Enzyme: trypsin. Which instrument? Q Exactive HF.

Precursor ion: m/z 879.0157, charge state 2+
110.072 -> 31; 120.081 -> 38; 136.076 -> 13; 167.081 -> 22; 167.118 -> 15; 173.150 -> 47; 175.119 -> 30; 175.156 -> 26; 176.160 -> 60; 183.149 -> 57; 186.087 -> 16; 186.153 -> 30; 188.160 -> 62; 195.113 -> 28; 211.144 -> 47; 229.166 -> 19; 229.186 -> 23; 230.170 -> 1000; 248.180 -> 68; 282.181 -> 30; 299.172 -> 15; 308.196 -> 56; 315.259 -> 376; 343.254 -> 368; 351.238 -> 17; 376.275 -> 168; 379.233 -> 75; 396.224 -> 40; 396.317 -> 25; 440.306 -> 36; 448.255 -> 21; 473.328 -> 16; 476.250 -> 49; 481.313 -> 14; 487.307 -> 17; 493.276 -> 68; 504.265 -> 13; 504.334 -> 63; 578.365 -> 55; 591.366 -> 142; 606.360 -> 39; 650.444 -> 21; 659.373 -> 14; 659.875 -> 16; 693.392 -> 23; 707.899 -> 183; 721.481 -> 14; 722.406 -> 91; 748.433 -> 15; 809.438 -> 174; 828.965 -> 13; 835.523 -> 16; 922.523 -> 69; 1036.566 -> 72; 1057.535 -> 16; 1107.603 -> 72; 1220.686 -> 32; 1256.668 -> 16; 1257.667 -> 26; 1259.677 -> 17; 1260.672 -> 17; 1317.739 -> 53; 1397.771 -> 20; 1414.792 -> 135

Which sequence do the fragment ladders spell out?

The 2+ precursor at m/z 879.0157 corresponds to a neutral mass of 1756.017 Da.

Series: y; read from: C-terminus; start: water plus a proton (19.018):
y1 376.275: +357.257 = K(+229.16)
y2 504.334: +128.059 = Q
y3 591.366: +87.032 = S
y4 722.406: +131.040 = M
y5 809.438: +87.032 = S
y6 922.523: +113.085 = L/I
y7 1036.566: +114.043 = N
y8 1107.603: +71.037 = A
y9 1220.686: +113.083 = L/I
y10 1317.739: +97.053 = P
y11 1414.792: +97.053 = P
The last y ion falls 342.23 short of MH+, which corresponds to L/I with the terminal +229.16

b series, N-terminal end first, starting from the mass of a proton (1.007):
b1 343.254: +342.247 = L/I with the terminal +229.16
b2 440.306: +97.052 = P
b4 650.444: +210.138 = possibly L/I + P (order not shown)
b5 721.481: +71.037 = A
b6 835.523: +114.042 = N

The matched peptide reads (+229.16)-LPPLANLSMSQK(+229.16) and has a calculated mass of 1756.032 Da. The masses do not tell L from I, so that choice is not read from the ladders.

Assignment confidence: confident, 99%
Fragment assignments: cleaved tag (230.170), a1 (315.259), b1 (343.254), y11++ (707.899), y5 (809.438), y1 (376.275), y3 (591.366), y11 (1414.792), y4 (722.406), PPLA internal (379.233), y8 (1107.603), y7 (1036.566), y6 (922.523), PPLAN internal (493.276), y2 (504.334), PL-CO internal (183.149), PPL internal (308.196), y10 (1317.739), PL internal (211.144), PLAN internal (396.224), PPLANL internal (606.360), b2 (440.306), y9 (1220.686), PLA internal (282.181), PP internal (195.113), b4 (650.444), y11-NH3 (1397.771), y2-NH3 (487.307), y10++ isotope (659.875), AN internal (186.087), b6 (835.523), LAN internal (299.172), PP-CO internal (167.118), y10++ (659.373), b5 (721.481)